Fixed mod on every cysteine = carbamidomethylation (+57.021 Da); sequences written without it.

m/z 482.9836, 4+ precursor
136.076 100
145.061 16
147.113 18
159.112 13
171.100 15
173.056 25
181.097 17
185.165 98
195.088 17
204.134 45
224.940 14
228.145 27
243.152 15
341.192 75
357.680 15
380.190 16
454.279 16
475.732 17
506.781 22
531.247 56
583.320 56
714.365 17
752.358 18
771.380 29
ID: DGEKKPDYQPGMELHGK
Confidence: secure
Chemical formula: C83H129N23O28S; Monoisotopic mass: 1927.9098 Da; Share of listed intensity explained: 71%; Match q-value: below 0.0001; Protein match: Electron transfer flavoprotein-ubiquinone oxidoreductase (fzeA, A0A0H3C7Z9); Organism: Caulobacter vibrioides; Observed mass: 1927.905 Da; Order not shown by the fragments: D1-G2, E3-Q9
Annotation:
ion	m/z
imm Y	136.076
a2	145.061
y1	147.113
y3 2+	171.100
b2	173.056
internal HG	195.088
y2	204.134
y3	341.192
y6 2+	357.680
internal ELH	380.190
y4	454.279
b9 2+	531.247
y5	583.320
y6	714.365
b7-H2O	752.358
y7	771.380

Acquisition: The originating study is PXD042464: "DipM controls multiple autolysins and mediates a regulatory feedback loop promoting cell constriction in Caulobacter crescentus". The sample is from Caulobacter vibrioides. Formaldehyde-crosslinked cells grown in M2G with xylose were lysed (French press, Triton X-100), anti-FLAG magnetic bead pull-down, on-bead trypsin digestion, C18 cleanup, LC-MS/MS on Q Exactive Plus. Enzyme: trypsin. Acquisition: HCD on Q Exactive Plus.